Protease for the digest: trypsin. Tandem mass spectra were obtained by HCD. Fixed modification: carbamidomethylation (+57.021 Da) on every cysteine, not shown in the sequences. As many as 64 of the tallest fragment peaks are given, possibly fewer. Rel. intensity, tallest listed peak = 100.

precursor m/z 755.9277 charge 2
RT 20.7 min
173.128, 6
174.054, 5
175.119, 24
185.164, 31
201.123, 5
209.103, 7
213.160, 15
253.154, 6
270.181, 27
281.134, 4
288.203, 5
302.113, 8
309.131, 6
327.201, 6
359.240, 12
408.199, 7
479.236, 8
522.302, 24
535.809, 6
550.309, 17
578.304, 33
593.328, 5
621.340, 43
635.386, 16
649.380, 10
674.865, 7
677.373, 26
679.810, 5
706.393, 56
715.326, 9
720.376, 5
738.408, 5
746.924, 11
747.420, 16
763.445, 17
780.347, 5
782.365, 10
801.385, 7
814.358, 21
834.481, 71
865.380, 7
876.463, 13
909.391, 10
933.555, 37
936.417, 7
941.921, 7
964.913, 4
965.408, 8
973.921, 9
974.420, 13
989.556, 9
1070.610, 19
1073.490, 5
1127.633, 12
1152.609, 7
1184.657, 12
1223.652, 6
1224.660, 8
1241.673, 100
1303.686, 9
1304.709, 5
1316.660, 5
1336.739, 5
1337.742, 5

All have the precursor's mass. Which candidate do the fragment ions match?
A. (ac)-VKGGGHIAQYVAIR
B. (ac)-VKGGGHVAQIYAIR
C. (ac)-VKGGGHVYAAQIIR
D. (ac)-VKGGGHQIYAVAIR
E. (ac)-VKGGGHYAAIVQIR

Best fit: B
b and y ion matches: 16 for A, 23 for B, 16 for C, 16 for D and 14 for E.

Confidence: firm
Fragment annotation: y1 175.119 | b2-NH3 253.154 | b2 270.181 | y2 288.203 | int. GGGH 309.131 | b3 327.201 | y3 359.240 | y4 522.302 | y9++ 535.809 | a6 550.309 | b6 578.304 | y12++ 621.340 | y5 635.386 | a7 649.380 | b7 677.373 | parent-H2O++ 746.924 | parent-NH3++ 747.420 | y6 763.445 | y7 834.481 | b9 876.463 | y8 933.555 | b10 989.556 | y9 1070.610 | y10 1127.633 | b11 1152.609 | y11 1184.657 | b12 1223.652 | b12 isotope 1224.660 | y12 1241.673 | b13 1336.739 | b13 isotope 1337.742